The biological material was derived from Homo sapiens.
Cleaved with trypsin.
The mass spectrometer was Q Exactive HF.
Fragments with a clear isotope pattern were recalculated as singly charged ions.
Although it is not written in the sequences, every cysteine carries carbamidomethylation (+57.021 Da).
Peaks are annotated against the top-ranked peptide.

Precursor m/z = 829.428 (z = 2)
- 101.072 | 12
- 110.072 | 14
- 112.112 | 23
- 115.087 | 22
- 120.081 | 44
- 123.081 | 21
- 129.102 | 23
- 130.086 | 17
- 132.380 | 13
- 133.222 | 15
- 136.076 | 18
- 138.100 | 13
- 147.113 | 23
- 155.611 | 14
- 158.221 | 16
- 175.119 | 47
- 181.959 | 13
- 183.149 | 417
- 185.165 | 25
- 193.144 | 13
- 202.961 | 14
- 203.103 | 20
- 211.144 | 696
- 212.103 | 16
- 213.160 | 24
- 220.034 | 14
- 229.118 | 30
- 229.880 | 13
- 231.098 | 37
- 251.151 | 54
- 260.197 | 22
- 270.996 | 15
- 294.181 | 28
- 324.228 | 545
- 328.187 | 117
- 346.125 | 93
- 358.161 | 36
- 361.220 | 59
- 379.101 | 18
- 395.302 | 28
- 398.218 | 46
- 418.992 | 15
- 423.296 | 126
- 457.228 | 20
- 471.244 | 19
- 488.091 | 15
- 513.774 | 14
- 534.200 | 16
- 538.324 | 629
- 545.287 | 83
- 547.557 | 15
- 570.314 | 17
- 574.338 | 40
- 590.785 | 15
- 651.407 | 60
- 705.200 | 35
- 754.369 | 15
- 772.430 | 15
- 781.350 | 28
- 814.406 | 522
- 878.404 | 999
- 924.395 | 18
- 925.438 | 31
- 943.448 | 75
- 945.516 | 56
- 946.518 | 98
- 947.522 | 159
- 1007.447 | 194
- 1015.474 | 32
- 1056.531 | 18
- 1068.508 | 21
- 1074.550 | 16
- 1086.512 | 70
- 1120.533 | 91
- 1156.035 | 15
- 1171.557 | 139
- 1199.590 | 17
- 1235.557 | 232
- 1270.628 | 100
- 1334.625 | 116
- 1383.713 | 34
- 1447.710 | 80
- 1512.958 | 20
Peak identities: 175.119: y1 | 361.220: y3 | 781.350: y7 | 878.404: y8 | 1007.447: y9 | 1120.533: y10 | 1235.557: y11 | 1334.625: y12 | 1447.710: y13 | 211.144: b2 | 324.228: b3 | 423.296: b4 | 538.324: b5 | 651.407: b6 | 814.406: y8-CH4SO | 943.448: y9-CH4SO | 1056.531: y10-CH4SO | 1171.557: y11-CH4SO | 1270.628: y12-CH4SO | 1383.713: y13-CH4SO | 183.149: a2 | 395.302: a4 | 185.165: internal LV-CO | 213.160: internal LV | 229.118: internal DL | 328.187: internal LVD | 358.161: internal DLE | 457.228: internal VDLE
Candidate: [+26.0157]-AILVDLEPGTM[+15.9949]DSVR
Conf.: 0.90
Modifications: an acetaldehyde adduct on the N-terminus and oxidation on M11; Calculated mass: 1656.8393 Da; Share of listed intensity explained: 78%; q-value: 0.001; Measured neutral mass: 1656.841 Da; Stretches of unproven order: A1-I2, G9-D12, S13-V14